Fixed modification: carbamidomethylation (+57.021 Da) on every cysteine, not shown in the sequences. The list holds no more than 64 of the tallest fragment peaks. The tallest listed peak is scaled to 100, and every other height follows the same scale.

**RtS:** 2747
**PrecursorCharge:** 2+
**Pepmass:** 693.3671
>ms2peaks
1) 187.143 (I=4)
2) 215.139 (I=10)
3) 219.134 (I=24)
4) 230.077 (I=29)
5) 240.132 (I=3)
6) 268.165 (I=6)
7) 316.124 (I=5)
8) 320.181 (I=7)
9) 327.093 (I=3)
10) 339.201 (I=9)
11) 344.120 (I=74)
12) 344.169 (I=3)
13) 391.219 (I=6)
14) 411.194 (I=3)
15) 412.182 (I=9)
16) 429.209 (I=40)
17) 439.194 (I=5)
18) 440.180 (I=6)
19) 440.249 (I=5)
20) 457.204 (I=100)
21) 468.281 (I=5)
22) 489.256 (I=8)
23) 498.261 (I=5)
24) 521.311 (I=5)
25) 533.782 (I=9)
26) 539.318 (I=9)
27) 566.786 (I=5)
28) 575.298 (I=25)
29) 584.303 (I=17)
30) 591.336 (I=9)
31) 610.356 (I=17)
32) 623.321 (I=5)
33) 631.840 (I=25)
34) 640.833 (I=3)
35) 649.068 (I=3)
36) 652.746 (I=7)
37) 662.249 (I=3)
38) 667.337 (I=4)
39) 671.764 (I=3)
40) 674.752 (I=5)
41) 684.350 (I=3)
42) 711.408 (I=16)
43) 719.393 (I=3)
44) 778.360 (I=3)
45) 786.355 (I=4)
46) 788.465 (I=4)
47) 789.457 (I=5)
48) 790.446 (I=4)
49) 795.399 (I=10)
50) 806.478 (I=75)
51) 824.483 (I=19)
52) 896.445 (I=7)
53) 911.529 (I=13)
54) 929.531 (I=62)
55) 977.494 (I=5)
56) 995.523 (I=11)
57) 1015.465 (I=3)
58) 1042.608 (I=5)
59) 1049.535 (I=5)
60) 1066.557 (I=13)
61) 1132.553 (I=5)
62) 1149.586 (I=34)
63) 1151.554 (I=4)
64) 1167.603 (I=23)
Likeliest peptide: DNNIPLQTVATIS
Confidence in the match: near certain, 99%
Other contenders: none in contention
Molecular formula: C59H100N16O22
Error: -0.1 ppm
Bond coverage: 9 of 12
Ions assigned:
  187.143 internal TI-CO
  215.139 internal TI
  219.134 y2
  230.077 b2
  316.124 a3
  320.181 y3
  327.093 b3-NH3
  339.201 internal PLQ
  344.120 b3
  391.219 y4
  429.209 a4
  439.194 b4-H2O
  440.180 b4-NH3
  440.249 internal PLQT
  457.204 b4
  539.318 internal PLQTV
  591.336 y6
  610.356 internal PLQTVA
  667.337 b6
  719.393 y7
  795.399 b7
  896.445 b8
  911.529 y9-H2O
  929.531 y9
  977.494 b9-H2O
  995.523 b9
  1042.608 y10
  1049.535 b10-NH3
  1066.557 b10
  1149.586 b11-H2O
  1167.603 b11

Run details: Recorded for this sample: run type: standard. Tandem mass spectra were obtained by HCD. Source: synthetic peptides.